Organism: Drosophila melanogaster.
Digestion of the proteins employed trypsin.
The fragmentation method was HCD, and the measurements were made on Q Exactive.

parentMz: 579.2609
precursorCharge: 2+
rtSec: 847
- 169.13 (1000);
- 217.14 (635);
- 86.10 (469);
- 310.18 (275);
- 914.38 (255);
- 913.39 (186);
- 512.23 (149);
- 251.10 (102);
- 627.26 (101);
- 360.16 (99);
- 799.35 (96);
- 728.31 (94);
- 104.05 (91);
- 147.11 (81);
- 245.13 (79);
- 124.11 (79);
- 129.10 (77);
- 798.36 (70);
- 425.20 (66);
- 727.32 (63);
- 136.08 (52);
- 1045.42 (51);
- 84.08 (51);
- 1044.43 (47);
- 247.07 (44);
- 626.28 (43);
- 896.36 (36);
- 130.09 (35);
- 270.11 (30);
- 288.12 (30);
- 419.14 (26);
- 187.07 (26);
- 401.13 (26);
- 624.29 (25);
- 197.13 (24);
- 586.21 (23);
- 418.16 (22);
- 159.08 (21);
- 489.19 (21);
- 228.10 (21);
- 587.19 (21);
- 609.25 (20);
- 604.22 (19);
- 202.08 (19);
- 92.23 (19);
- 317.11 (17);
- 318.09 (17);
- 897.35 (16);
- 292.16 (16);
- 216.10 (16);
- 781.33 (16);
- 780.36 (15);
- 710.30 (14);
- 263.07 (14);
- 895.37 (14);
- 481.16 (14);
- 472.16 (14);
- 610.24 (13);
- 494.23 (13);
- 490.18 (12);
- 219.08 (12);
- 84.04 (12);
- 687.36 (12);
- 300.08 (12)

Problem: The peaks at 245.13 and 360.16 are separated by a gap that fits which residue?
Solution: The gap amounts to 115.03; the matching residue is aspartate (D) at residue mass 115.03.

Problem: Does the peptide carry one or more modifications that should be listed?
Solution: No, there is none to report.

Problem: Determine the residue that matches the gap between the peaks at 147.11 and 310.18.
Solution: They sit 163.07 apart, and that matches tyrosine (Y) (residue mass 163.06).

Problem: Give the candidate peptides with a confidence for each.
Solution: LMDATNSDYK
Confidence: high

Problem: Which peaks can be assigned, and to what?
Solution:
mz,ion
84.08,imm K-NH3
86.10,imm L/I
104.05,imm M
129.10,y1-H2O
130.09,y1-NH3
136.08,imm Y
147.11,y1
159.08,int(DA-CO)
187.07,int(DA)
202.08,int(NS)
216.10,int(TN)
217.14,a2
219.08,int(MD-CO)
245.13,b2
247.07,int(MD)
270.11,int(DAT-H2O)
288.12,int(DAT)
292.16,y2-H2O
310.18,y2
317.11,int(NSD)
360.16,b3
418.16,int(TNSD)
425.20,y3
494.23,y4-H2O
512.23,y4
609.25,y5-NH3
626.28,y5
710.30,y6-NH3
727.32,y6
780.36,y7-H2O
781.33,y7-NH3
798.36,y7
896.36,y8-NH3
913.39,y8
1044.43,y9

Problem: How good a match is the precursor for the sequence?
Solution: The error is +0.2 ppm, given a calculated m/z of 579.2608.

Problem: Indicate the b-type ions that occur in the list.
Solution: b2 and b3.

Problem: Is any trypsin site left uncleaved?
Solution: Missed cleavages: none.

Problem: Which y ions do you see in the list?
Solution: y1, y2, y3, y4, y5, y6, y7, y8 and y9.